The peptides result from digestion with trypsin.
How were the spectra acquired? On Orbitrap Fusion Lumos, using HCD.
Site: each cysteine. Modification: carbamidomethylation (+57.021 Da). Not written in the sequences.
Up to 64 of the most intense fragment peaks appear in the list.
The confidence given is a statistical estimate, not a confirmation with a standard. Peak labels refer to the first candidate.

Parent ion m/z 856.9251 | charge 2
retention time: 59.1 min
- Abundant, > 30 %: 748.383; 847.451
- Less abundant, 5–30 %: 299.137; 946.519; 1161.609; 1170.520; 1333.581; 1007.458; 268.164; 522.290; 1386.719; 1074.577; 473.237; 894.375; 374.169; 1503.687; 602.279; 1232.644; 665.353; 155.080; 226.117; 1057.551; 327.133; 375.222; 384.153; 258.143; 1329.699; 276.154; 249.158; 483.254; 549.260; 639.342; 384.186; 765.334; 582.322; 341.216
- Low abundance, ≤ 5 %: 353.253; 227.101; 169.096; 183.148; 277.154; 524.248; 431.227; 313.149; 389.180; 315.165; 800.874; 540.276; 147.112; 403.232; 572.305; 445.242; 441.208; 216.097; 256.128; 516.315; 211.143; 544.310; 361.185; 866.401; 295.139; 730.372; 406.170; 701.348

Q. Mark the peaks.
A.
147.112,y1 +K
276.154,y2 +E
375.222,y3 +V
522.290,y4 +F
748.383,y6 +PE
847.451,y7 +V
946.519,y8 +V
1074.577,y9 +Q
1161.609,y10 +S
1232.644,y11 +A
1329.699,y12 +P
665.353,y12++
1386.719,y13 +G
327.133,b2 +YY
384.153,b3 +G
866.401,b8
258.143,y2-H2O
730.372,y6-H2O
1057.551,y9-NH3
572.305,y10-H2O++
299.137,a2
155.080,int(GP)
169.096,int(PA)
216.097,int(SQ)
226.117,int(GPA)
227.101,int(PE)
256.128,int(PAS)
313.149,int(GPAS)
315.165,int(SQV)
374.169,int(PEF)
384.186,int(PASQ)
389.180,int(YGPA)
473.237,int(VPEF)
483.254,int(PASQV)
582.322,int(PASQVV)
602.279,int(PEFVE)

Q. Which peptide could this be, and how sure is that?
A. YYGPASQVVPEFVEK, 99%

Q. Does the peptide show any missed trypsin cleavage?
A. No, none.

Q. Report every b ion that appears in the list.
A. b2, b3 and b8.